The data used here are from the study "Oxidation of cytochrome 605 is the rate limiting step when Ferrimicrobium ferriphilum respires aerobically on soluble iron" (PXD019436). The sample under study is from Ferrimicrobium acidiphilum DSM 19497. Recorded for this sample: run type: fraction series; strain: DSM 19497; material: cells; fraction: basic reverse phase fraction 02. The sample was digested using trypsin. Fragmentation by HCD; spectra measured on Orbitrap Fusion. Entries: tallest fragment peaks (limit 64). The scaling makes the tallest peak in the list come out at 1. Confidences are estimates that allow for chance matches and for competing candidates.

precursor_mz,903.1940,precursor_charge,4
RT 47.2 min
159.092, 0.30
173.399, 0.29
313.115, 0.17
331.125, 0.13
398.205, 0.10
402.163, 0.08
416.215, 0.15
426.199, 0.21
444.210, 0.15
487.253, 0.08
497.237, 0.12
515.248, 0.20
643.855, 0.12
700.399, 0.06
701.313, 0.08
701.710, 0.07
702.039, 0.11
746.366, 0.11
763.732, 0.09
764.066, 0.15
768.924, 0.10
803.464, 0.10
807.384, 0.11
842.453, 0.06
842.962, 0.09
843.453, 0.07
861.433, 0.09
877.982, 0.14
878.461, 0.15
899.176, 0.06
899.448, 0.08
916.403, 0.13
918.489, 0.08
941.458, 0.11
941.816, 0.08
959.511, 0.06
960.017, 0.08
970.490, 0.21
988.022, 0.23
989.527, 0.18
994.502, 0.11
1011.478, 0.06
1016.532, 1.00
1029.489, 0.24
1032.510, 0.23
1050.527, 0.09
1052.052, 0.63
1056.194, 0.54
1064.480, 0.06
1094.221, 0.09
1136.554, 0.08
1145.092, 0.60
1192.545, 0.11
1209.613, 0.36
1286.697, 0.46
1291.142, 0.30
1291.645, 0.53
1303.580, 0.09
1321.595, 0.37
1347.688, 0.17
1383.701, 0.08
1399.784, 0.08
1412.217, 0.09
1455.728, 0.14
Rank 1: AN[Deamidated]GSIAN[Deamidated]ASGALYEWAGGYAFHLPTVADAGKIEASK (fairly high, 95%)
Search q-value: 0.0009
From protein: Uncharacterized protein (FEAC_09450, A0A0D8FVC6)
Species: Ferrimicrobium acidiphilum
Assigned peaks: 1016.532 [y20++], 1052.052 [y21++], 1145.092 [y22++], 1056.194 [y31+++], 1291.645 [y24++ isotope], 1286.697 [y13+], 1321.595 [b14+], 1209.613 [y23++], 159.092 [immonium W], 1291.142 [y24++], 1029.489 [b12+], 1032.510 [y30+++], 988.022 [y19++], 970.490 [y28+++], 426.199 [b5-H2O+], 515.248 [b6+], 989.527 [y10+], 1347.688 [y25++], 313.115 [b4-H2O+], 444.210 [b5+], 416.215 [y4-H2O+], 764.066 [y22+++ isotope], 877.982 [y17++], 331.125 [b4+], 916.403 [b11+], 643.855 [y13++], 497.237 [b6-H2O+], 1192.545 [b13+], 702.039 [y21+++ isotope], 768.924 [y15++], 803.464 [y8+], 842.962 [y16++ isotope], 763.732 [y22+++], 1303.580 [b14-H2O+], 1399.784 [y14+], 960.017 [y18++ isotope], 918.489 [y9+], 487.253 [a6+], 701.313 [b8+], 701.710 [y21+++], 842.453 [y16++], 959.511 [y18++], 1011.478 [b12-H2O+], 700.399 [y14++]